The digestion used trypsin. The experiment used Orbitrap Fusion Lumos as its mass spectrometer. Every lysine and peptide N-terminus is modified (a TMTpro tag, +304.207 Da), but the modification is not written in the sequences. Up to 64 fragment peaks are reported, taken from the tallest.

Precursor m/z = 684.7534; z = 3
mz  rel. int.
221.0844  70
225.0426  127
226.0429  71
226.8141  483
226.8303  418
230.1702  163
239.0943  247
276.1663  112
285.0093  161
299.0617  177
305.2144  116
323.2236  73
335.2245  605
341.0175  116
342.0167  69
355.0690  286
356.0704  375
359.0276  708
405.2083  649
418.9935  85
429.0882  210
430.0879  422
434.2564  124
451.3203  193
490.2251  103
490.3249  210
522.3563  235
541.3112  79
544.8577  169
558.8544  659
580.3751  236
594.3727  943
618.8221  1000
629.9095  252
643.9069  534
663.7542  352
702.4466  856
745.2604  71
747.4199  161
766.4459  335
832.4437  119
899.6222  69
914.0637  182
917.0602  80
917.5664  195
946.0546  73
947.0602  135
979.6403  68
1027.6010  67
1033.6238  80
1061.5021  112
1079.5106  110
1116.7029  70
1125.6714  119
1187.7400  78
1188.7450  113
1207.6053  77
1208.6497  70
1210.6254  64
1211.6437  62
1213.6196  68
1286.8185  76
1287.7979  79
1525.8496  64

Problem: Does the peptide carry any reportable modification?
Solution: Yes: oxidation on M8.

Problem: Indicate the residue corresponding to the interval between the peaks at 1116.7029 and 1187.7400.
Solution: gap=71.0371; residue=alanine (A); residue mass=71.0371

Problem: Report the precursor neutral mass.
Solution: Evaluating 3 × (m/z − 1.00728) gives 2051.238 Da.

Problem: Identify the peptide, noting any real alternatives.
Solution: KLEHAVPM[Oxidation]AK
Confidence in the match: 99%

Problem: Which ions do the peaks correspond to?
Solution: 305.2144 (cleaved tag), 451.3203 (y1), 490.3249 (b3^2+), 522.3563 (y2), 558.8544 (b4^2+), 594.3727 (b5^2+), 643.9069 (b6^2+), 702.4466 (y4-CH4SO), 766.4459 (y4), 979.6403 (b3), 1116.7029 (b4), 1187.7400 (b5), 1188.7450 (b5 iso1), 1286.8185 (b6)

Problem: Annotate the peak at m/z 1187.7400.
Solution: It is b5 at m/z 1187.7400: the first 5 residues (KLEHA), charge 1+.